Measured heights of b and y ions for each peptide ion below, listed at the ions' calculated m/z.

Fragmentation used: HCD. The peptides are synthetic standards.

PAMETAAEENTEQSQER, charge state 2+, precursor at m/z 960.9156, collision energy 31
169.0972|76% b2
175.1190|17% y1
300.1376|37% b3
304.1616|6% y2
429.1802|48% b4
432.2201|7% y3
519.2521|20% y4
530.2279|19% b5
601.2650|13% b6
647.3107|20% y5
672.3021|10% b7
776.3533|14% y6
801.3447|8% b8
877.4010|17% y7
930.3873|4% b9
991.4439|40% y8
1120.4866|49% y9
1249.5292|66% y10
1274.5205|4% b12
1320.5663|100% y11
1391.6034|58% y12
1492.6510|55% y13
1621.6936|25% y14
1752.7341|12% y15
1823.7712|5% y16

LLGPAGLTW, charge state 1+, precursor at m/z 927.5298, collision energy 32
227.1754|9% b2
284.1969|19% b3
306.1448|27% y2
509.3082|100% b6
622.3923|42% b7
644.3402|43% y6
701.3617|64% y7
723.4399|20% b8

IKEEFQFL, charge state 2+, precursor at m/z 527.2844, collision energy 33
132.1019|100% y1
242.1863|12% b2
279.1703|68% y2
324.1736|3% b5++
371.2289|9% b3
388.2029|7% b6++
407.2289|3% y3
500.2715|17% b4
647.3399|22% b5
775.3985|52% b6
940.4775|15% y7

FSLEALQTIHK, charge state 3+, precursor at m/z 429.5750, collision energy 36
147.1128|18% y1
235.1077|17% b2
284.1717|100% y2
313.6847|1% y5++
348.1918|3% b3
397.2558|16% y3
477.2344|3% b4
498.3035|28% y4
548.2715|2% b5
626.3621|17% y5
739.4461|14% y6
810.4832|18% y7
939.5258|10% y8

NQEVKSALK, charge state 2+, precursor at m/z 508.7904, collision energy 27
147.1128|39% y1
243.1088|60% b2
260.1969|11% y2
331.2340|4% y3
372.1514|29% b3
379.1956|2% b7++
387.7396|4% y7++
418.2660|23% y4
451.7689|32% y8++
471.2198|15% b4
546.3610|23% y5
645.4294|38% y6
686.3468|3% b6
757.3839|8% b7
774.4720|100% y7
870.4680|19% b8
902.5306|2% y8

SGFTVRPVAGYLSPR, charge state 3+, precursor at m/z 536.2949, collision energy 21
145.0608|7% b2
236.6475|2% y4++
272.1717|2% y2
292.1292|13% b3
318.1792|5% y5++
324.6768|3% b6++
346.6899|3% y6++
359.2037|18% y3
373.2032|2% b7++
382.2085|2% y7++
393.1768|6% b4
422.7374|3% b8++
458.2560|6% b9++
472.2878|18% y4
480.2691|4% y9++
486.7667|4% b10++
558.3196|17% y10++
568.2984|6% b11++
607.8538|37% y11++
624.8404|3% b12++
635.3511|4% y5
648.3464|3% b6
658.3777|100% y12++
692.3726|10% y6
731.9119|24% y13++
760.4226|8% y14++
763.4097|5% y7
844.4676|3% b8
915.5047|3% b9
959.5309|2% y9
972.5261|6% b10
1135.5895|3% b11

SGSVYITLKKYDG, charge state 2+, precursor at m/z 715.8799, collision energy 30
145.0608|13% b2
191.0663|7% y2
232.0928|64% b3
331.1612|41% b4
354.1296|14% y3
469.2713|7% y8++
482.2245|49% y4
494.2245|33% b5
550.8030|32% y9++
600.3372|34% y10++
610.3195|51% y5
620.8505|19% b11++
643.8531|18% y11++
672.3639|12% y12++
678.3639|36% b12++
723.4036|30% y6
824.4512|100% y7
937.5353|61% y8
1077.6302|10% b10
1100.5986|51% y9

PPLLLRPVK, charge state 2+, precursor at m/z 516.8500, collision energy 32
147.1128|9% y1
195.1128|5% b2
308.1969|5% b3
343.2340|5% y3
419.7973|5% y7++
421.2809|4% b4
443.7973|3% b8++
468.3237|100% y8++
499.3351|4% y4
612.4191|15% y5
690.4661|2% b6
725.5032|31% y6
838.5873|26% y7
886.5873|1% b8
935.6401|47% y8

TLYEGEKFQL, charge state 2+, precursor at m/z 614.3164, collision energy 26
132.1019|6% y1
215.1390|69% b2
260.1605|4% y2
378.2024|15% b3
407.2289|3% y3
507.2449|31% b4
535.3239|8% y4
548.7691|5% b9++
563.7926|2% y9++
564.2664|1% b5
664.3665|5% y5
693.3090|4% b6
721.3879|56% y6
821.4039|2% b7
850.4305|38% y7
968.4724|10% b8
1013.4938|100% y8
1096.5310|6% b9